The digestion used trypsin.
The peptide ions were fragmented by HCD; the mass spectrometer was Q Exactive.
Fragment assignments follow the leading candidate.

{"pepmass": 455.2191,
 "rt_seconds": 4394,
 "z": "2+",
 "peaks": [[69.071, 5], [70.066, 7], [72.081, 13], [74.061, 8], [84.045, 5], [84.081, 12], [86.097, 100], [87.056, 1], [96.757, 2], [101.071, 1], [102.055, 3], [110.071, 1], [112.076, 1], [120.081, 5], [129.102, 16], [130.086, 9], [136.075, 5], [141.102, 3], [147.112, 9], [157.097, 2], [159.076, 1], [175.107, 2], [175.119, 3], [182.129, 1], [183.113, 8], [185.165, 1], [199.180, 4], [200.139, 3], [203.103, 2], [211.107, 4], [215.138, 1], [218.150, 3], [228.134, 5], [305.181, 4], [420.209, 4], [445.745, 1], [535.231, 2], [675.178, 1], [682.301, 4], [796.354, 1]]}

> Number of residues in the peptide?
The peptide is 8 residues long.

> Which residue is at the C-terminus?
Lysine, K.

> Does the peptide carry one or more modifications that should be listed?
None to report.

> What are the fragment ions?
mz,ion
147.112,y1
218.150,y2
305.181,y3
420.209,y4
535.231,y5
682.301,y6
228.134,b2
129.102,y1-H2O
130.086,y1-NH3
211.107,b2-NH3
200.139,a2
159.076,internal SA
84.081,K-NH3 immonium
86.097,L/I immonium
87.056,N immonium
120.081,F immonium

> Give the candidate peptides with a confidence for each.
INFDDSAK
Assignment confidence: confident

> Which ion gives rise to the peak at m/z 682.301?
The identity of the m/z 682.301 peak is y6: the last 6 residues (FDDSAK), charge 1+.

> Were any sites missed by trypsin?
The peptide contains none.

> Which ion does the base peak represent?
The peak at m/z 86.097 comes from L/I immonium, that is, the immonium ion of leucine or isoleucine.